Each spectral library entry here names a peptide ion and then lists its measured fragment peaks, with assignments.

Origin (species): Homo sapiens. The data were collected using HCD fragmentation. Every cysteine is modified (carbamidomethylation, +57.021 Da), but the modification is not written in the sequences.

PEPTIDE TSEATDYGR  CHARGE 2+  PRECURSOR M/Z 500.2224
[102.056, 26] imm(E)
[103.055, 2]
[112.088, 3] imm(R-NH3)
[113.108, 8]
[114.112, 12]
[115.087, 3]
[116.072, 25]
[117.115, 9]
[120.082, 100]
[121.122, 9]
[126.056, 3]
[127.051, 7]
[129.067, 3]
[129.103, 10]
[130.087, 5]
[133.044, 3]
[136.076, 6] imm(Y)
[143.082, 19]
[145.062, 5]
[147.113, 9]
[153.066, 3]
[155.082, 3] internal-AT-H2O
[158.093, 6] y1-NH3
[161.093, 65] a2
[171.077, 42] b2-H2O
[173.093, 7] internal-AT
[175.120, 20] y1
[183.077, 4] internal-EA-H2O
[185.166, 2]
[189.088, 51] b2
[191.119, 32]
[199.072, 10] internal-SE-H2O
[201.088, 8] internal-EA
[201.184, 5]
[215.115, 6] y2-NH3
[217.083, 21] internal-SE
[219.114, 17]
[219.195, 4]
[221.454, 2]
[221.464, 2]
[221.870, 7]
[221.886, 2]
[228.099, 4]
[232.141, 16] y2
[235.087, 3]
[256.094, 4]
[257.162, 4]
[258.146, 4]
[270.110, 3] internal-SEA-H2O
[284.126, 3]
[288.120, 9] internal-SEA
[300.120, 29] b3-H2O
[306.144, 3] y5^2
[318.131, 7] b3
[327.131, 3]
[332.195, 6]
[332.657, 4] y6-H2O^2
[341.093, 4]
[346.120, 4]
[348.155, 2]
[353.149, 2]
[370.160, 5]
[371.160, 5] b4-H2O
[378.179, 7] y3-NH3
[381.142, 3]
[388.174, 3]
[389.168, 3] b4
[395.206, 88] y3
[399.153, 4]
[403.207, 3]
[423.608, 5]
[440.696, 3] y8-H2O^2
[460.201, 3]
[468.278, 3]
[469.206, 4]
[482.193, 3]
[483.181, 2]
[491.194, 3]
[492.226, 12] y4-H2O
[493.205, 2] y4-NH3
[510.233, 31] y4
[514.240, 3]
[517.893, 3]
[531.267, 4]
[593.270, 3] y5-H2O
[594.256, 3] y5-NH3
[611.281, 65] y5
[652.256, 15]
[664.308, 8] y6-H2O
[682.318, 96] y6
[694.329, 15]
[763.289, 7]
[781.300, 25]
[793.350, 17] y7-H2O
[811.361, 73] y7
[852.338, 23]
[856.437, 3]
[880.382, 6] y8-H2O
[898.394, 22] y8
[961.453, 3]
Confidence: 99%

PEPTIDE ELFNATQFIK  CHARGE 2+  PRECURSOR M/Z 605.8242
[84.044, 15] imm(E-H2O)
[84.081, 3] imm(K-NH3)
[86.097, 67] imm(L/I)
[87.056, 3] imm(N)
[88.039, 3]
[101.071, 7] imm(Q)
[102.055, 14] a1
[102.760, 3]
[104.053, 3]
[110.071, 21]
[120.080, 100] imm(F)
[127.265, 2]
[129.066, 4]
[129.101, 5] y1-H2O
[130.086, 11] y1-NH3
[133.060, 3]
[133.127, 3]
[136.075, 24]
[141.064, 3]
[141.206, 3]
[147.112, 22] y1
[151.137, 3]
[159.091, 4]
[161.037, 11]
[171.112, 4]
[173.055, 4]
[173.128, 10]
[181.138, 5]
[183.148, 12]
[197.127, 22]
[201.121, 4]
[215.138, 56] a2
[225.122, 6] b2-H2O
[230.111, 3] internal-TQ
[234.122, 4] internal-FN-CO
[243.132, 24] b2
[244.091, 11]
[249.926, 3]
[252.184, 4]
[260.196, 5] y2
[262.117, 20] internal-FN
[276.131, 4] internal-QF
[282.053, 3]
[392.852, 3]
[407.263, 12] y3
[476.250, 3] y8-NH3^2
[484.761, 3] y8^2
[518.292, 4] y4-NH3
[528.207, 3]
[535.322, 4] y4
[557.269, 6] b5-H2O
[600.372, 4]
[636.368, 16] y5
[656.010, 3]
[707.409, 27] y6
[727.687, 3]
[728.431, 3]
[733.620, 10]
[759.421, 4]
[781.422, 5]
[785.436, 13]
[821.444, 28] y7
[856.475, 3]
[951.487, 9] y8-NH3
[968.517, 25] y8
Confidence: 99%

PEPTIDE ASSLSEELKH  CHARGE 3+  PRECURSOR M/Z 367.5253
[110.066, 2]
[110.072, 31] imm(H)
[110.078, 3]
[113.071, 13]
[120.081, 2]
[128.108, 3]
[129.066, 2]
[129.103, 47]
[131.075, 2]
[131.082, 33] a2
[133.826, 2]
[143.307, 2]
[143.796, 2]
[147.077, 11] internal-SS-CO
[155.117, 2]
[156.065, 4]
[156.077, 85] y1
[159.077, 24] b2
[162.423, 2]
[164.802, 2]
[165.642, 2]
[171.077, 2]
[173.129, 100] internal-SL-CO
[175.072, 14] internal-SS
[175.119, 3]
[189.087, 7] internal-SE-CO
[199.070, 3] internal-SE-H2O
[201.123, 42] internal-SL
[201.895, 2]
[217.082, 28] internal-SE
[224.140, 5]
[228.097, 5] b3-H2O
[231.124, 6]
[242.186, 14] internal-LK
[243.135, 5] internal-EL
[252.134, 3]
[259.091, 3] internal-EE
[266.160, 3] y2-H2O
[270.145, 7] internal-SSL-H2O
[284.008, 3]
[284.172, 13] y2
[288.156, 5] internal-SSL
[308.831, 7]
[346.125, 37] internal-SEE
[354.168, 3]
[371.231, 5] internal-ELK
[371.689, 29] y6^2
[375.188, 3] internal-SSLS
[397.258, 4] y3
[428.232, 16] y7^2
[431.216, 3]
[459.208, 27] internal-LSEE
[471.748, 21] y8^2
[489.241, 6]
[506.257, 4] y9-H2O^2
[508.286, 4] y4-H2O
[515.267, 7] y9^2
[526.297, 11] y4
[637.328, 4] y5-H2O
[655.336, 20] y5
[706.349, 7]
[742.373, 85] y6
[855.461, 6] y7
[856.467, 6] y7 isotope
[932.047, 4]
Confidence: 99%

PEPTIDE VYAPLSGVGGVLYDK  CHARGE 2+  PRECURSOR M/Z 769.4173
[110.072, 25]
[120.081, 39]
[129.103, 23] y1-H2O
[130.065, 4]
[130.087, 10] y1-NH3
[133.043, 4]
[136.076, 56] imm(Y)
[141.102, 10] internal-AP-CO
[147.113, 20] y1
[155.081, 3]
[157.134, 5]
[159.092, 8]
[169.097, 18] internal-AP
[169.134, 3]
[173.129, 3] internal-LS-CO
[175.119, 8]
[183.149, 48] internal-PL-CO
[185.128, 4]
[199.107, 4]
[200.139, 3]
[201.124, 4] internal-LS
[204.134, 4]
[207.114, 4] internal-YA-CO
[211.144, 30] internal-PL
[212.103, 4]
[214.118, 5] internal-GVG
[218.150, 3]
[230.115, 4]
[230.150, 4]
[235.107, 3] internal-YA
[235.144, 79] a2
[242.150, 4]
[248.161, 11]
[260.198, 3]
[262.140, 13] y2
[263.139, 100] b2
[280.165, 4] internal-PLS-H2O
[282.182, 4] internal-APL
[285.156, 5]
[298.176, 12] internal-PLS
[303.204, 3]
[310.213, 7]
[327.201, 3] internal-GGVL
[334.176, 19] b3
[355.197, 9] internal-PLSG
[356.192, 13]
[360.155, 3]
[382.207, 4]
[425.203, 16] y3
[427.229, 9]
[454.265, 12] internal-PLSGV
[457.239, 3]
[464.244, 4]
[482.190, 4]
[514.238, 4]
[538.291, 15] y4
[569.305, 4]
[582.294, 4]
[593.824, 13] y12-H2O^2
[602.832, 45] y12^2
[627.324, 4]
[638.349, 13] y13^2
[638.850, 13] y13^2 isotope
[639.363, 3]
[667.375, 9]
[694.368, 10]
[698.357, 12]
[740.026, 3]
[749.696, 10]
[750.028, 8]
[751.399, 42] y7
[755.365, 4]
[755.701, 4]
[761.377, 4]
[764.376, 5]
[780.461, 5]
[812.440, 4]
[850.462, 10] y8
[901.430, 5]
[907.499, 33]
[909.486, 4]
[916.896, 4]
[927.466, 21]
[943.540, 3]
[994.519, 67] y10
[1002.489, 5]
[1016.505, 3]
[1036.511, 4]
[1037.533, 5]
[1058.553, 8]
[1076.590, 5]
[1077.603, 10]
[1091.131, 3]
[1107.611, 20] y11
[1108.592, 10]
[1110.571, 3]
[1190.677, 4]
[1204.656, 59] y12
[1206.649, 10]
[1275.668, 12]
Confidence: 99%

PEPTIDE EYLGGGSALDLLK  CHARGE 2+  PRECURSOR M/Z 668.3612
[119.050, 2]
[120.081, 7]
[126.055, 2]
[129.103, 19] y1-H2O
[130.086, 15] y1-NH3
[136.076, 31] imm(Y)
[143.118, 3] internal-LG-CO
[147.113, 24] y1
[150.989, 4]
[171.112, 4] internal-LG
[174.699, 3]
[175.119, 4]
[176.742, 3]
[181.061, 6]
[183.113, 4]
[190.112, 3]
[197.166, 2]
[202.085, 13]
[216.097, 7] internal-GSA
[220.097, 5]
[233.165, 3]
[247.107, 47]
[249.160, 8]
[260.196, 23] y2
[263.139, 3]
[265.118, 100] a2
[272.172, 6]
[275.102, 27] b2-H2O
[282.054, 3]
[293.113, 40] b2
[299.083, 3]
[341.017, 4]
[342.018, 6]
[355.068, 6]
[359.028, 26]
[360.193, 4]
[361.025, 6]
[373.281, 15] y3
[388.187, 13] b3-H2O
[392.192, 3]
[445.208, 6] b4-H2O
[463.702, 4]
[470.882, 4]
[476.621, 4]
[488.311, 6] y4
[601.399, 6]
[671.339, 6]
[672.430, 7] y6
[673.408, 4]
[759.463, 6] y7
[781.431, 5]
[873.502, 16] y9
[930.526, 70] y10
[1043.607, 14] y11
[1346.746, 6]
Confidence: 99%